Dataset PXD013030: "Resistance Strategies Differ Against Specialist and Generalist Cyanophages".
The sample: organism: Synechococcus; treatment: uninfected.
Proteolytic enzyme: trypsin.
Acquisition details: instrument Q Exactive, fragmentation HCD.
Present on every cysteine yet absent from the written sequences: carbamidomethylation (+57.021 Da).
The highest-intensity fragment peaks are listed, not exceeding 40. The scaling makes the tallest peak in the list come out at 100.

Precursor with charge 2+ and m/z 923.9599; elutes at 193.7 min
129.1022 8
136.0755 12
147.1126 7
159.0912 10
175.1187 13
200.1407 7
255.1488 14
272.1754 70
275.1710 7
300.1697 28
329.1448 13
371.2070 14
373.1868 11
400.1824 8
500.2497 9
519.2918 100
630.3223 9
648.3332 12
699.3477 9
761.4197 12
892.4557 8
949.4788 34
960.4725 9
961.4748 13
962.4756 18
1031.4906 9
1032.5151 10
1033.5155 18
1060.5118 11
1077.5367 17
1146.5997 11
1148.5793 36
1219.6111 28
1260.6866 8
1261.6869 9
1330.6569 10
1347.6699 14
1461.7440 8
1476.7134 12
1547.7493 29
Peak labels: y4 519.2918, a2 272.1754, y10 1148.5793, y8 949.4788, y14 1547.7493, b2 300.1697, y11 1219.6111, y9 1077.5367, b3 371.2070, y12 1347.6699, int AEQ 329.1448, y5 648.3332, y6 761.4197, y13 1476.7134, y9-NH3 1060.5118, int PFQ 373.1868, imm. W 159.0912, b6 699.3477, b4 500.2497, y5-H2O 630.3223, y1-H2O 129.1022, y7 892.4557, int AEQA 400.1824, y1 147.1126, y2 275.1710
Plausible peptides:
  WIAEQAAQGMLEPFQK: 0.99
Modified residues: none
Chemical formula: C84H127N21O24S
Theoretical neutral mass: 1845.9084 Da
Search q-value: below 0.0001
Observed mass: 1845.905 Da
Order not shown by the fragments: W1-I2, P13-F14